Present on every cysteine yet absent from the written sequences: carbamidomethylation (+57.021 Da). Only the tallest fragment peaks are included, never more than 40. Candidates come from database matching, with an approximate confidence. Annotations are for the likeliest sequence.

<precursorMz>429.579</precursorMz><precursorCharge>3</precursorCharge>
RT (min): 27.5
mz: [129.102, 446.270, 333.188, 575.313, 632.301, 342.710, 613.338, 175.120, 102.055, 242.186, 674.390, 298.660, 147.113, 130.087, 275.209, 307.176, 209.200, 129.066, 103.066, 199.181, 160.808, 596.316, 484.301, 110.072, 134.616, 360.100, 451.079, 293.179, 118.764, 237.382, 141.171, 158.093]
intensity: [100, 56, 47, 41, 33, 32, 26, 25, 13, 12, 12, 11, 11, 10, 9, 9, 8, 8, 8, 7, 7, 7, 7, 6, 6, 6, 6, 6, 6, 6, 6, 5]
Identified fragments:
y1	175.12
y3	333.19
y4	446.27
y5	575.31
y6	674.39
b4	484.30
b5	613.34
b5^2+	307.18
y1-17	158.09
b5-17	596.32
b5-17^2+	298.66
E immonium	102.06
Candidate: KRQAEVELASR - 99%
PTMs: none | Molecular formula: C53H95N19O18 | Calculated monoisotopic mass: 1285.7102 Da | Bond coverage: 6 of 10 | Protein match: Plectin (PLEC, Q15149) | Location: 1647-1657 | Order not shown by the fragments: K1-A4, A9-S10

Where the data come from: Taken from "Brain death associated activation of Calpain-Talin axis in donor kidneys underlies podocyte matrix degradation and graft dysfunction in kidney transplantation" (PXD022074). The biological material was derived from Homo sapiens. Experimental condition: run type: fraction series; material: kidney cortex biopsy, pooled; fraction: gel slice 03. For digestion, trypsin was used. Run on Q Exactive HF.